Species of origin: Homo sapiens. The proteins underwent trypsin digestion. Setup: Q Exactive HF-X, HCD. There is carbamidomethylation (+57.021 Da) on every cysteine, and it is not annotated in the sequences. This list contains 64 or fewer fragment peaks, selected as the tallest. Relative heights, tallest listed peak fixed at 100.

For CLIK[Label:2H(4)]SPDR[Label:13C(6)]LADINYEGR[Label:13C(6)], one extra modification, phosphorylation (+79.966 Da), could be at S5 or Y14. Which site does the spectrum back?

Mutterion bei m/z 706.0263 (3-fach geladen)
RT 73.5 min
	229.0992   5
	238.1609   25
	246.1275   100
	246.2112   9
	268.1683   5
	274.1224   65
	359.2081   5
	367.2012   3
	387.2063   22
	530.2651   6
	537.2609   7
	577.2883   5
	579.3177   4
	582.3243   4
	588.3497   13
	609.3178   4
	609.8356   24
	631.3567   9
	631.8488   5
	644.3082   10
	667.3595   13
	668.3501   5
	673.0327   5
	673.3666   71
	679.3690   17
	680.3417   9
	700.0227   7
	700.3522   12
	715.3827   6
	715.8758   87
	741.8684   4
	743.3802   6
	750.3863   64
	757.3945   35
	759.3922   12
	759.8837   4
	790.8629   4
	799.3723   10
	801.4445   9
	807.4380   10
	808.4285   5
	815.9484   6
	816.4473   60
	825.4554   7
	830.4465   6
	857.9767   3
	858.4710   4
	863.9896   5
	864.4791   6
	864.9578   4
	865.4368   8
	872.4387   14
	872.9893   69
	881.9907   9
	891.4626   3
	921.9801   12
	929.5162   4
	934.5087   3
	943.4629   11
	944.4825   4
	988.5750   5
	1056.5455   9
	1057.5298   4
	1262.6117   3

The modified site is S5, giving CLIK[Label:2H(4)]S[Phospho]PDR[Label:13C(6)]LADINYEGR[Label:13C(6)]. The observation of y_10(2+) at 609.8356, y_12(2+) at 715.8758 and y_6 at 757.3945 is consistent with S5 and inconsistent with Y14.

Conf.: confident
Peaks accounted for:
246.1275 a_2
715.8758 y_12(2+)
673.3666 p-H3PO4(3+)
872.9893 y_15-H3PO4(2+)
274.1224 b_2
750.3863 y_13-H3PO4(2+)
816.4473 y_14-H3PO4(2+)
757.3945 y_6
238.1609 y_2
609.8356 y_10(2+)
387.2063 b_3
588.3497 b_5-H3PO4
700.3522 p-NH3(3+)
921.9801 y_15(2+)
943.4629 y_8
644.3082 y_5
799.3723 y_13(2+)
1056.5455 y_9
631.3567 b_11-H3PO4(2+)
246.2112 int IK[Label:2H(4)]
680.3417 b_11(2+)
865.4368 y_14(2+)
700.0227 p-H2O(3+)
530.2651 y_4
577.2883 y_14(3+)
359.2081 a_3
790.8629 y_13-NH3(2+)
367.2012 y_3